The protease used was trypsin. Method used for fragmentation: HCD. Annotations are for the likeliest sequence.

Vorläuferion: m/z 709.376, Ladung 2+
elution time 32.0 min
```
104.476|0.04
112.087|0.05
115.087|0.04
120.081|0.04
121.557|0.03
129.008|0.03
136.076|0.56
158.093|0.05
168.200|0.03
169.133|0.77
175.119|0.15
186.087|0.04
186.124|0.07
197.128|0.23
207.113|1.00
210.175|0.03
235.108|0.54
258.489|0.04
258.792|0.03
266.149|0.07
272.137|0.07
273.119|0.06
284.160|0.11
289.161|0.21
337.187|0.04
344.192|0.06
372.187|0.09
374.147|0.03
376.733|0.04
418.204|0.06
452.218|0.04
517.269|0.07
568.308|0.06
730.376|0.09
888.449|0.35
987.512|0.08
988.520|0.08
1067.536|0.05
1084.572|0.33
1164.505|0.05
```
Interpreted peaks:
175.12 → y1
289.16 → y2
418.20 → y3
517.27 → y4
730.38 → y6
888.45 → y8
987.51 → y9
1084.57 → y10
235.11 → b2
158.09 → y1-17
272.14 → y2-17
1067.54 → y10-17
207.11 → a2
169.13 → internal-VP-28
186.09 → internal-AN
197.13 → internal-VP
266.15 → internal-PVS-18
273.12 → internal-SAN
284.16 → internal-PVS
372.19 → internal-VSAN
568.31 → internal-PVSANV
112.09 → immonium R-17
136.08 → immonium Y
988.52 → y9+i
Proposed peptide: AYVPVSANVVENR (near certain)
Molecular formula: C62H100N18O20
Backbone bonds with an ion: 9 of 12
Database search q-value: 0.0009
Neutral mass: 1416.737 Da